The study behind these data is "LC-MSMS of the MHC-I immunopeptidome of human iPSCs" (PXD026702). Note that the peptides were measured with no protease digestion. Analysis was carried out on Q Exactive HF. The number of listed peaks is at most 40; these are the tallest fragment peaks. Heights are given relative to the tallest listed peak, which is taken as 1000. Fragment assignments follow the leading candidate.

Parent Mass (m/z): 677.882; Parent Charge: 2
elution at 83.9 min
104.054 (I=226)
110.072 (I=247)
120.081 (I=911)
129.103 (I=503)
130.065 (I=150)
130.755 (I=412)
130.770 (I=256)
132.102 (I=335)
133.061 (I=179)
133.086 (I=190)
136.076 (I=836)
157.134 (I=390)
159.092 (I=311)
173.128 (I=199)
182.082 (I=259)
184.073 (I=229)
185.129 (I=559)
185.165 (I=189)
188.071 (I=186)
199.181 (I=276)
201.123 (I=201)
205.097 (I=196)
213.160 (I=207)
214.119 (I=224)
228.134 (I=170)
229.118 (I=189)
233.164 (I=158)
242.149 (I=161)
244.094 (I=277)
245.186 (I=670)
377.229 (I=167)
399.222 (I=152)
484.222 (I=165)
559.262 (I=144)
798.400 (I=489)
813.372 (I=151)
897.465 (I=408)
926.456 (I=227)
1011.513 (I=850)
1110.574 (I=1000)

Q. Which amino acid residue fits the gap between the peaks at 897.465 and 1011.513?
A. The gap comes to 114.048. The residue that fits is asparagine (N), residue mass 114.043.

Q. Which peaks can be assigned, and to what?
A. 132.102 -> y1 +L, 245.186 -> y2 +L, 185.129 -> b2 +AL, 798.400 -> b7, 897.465 -> b8 +V, 1011.513 -> b9 +N, 1110.574 -> b10 +V, 157.134 -> a2

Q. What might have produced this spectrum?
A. ALLDEQQVNVLL (99%)

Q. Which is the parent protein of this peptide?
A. DNA-binding protein inhibitor ID-1 (ID1, P41134), residues 55 to 66.

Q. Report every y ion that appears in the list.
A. y1 and y2.

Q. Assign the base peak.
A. m/z 1110.574: b10, the first 10 residues (ALLDEQQVNV), charge 1+.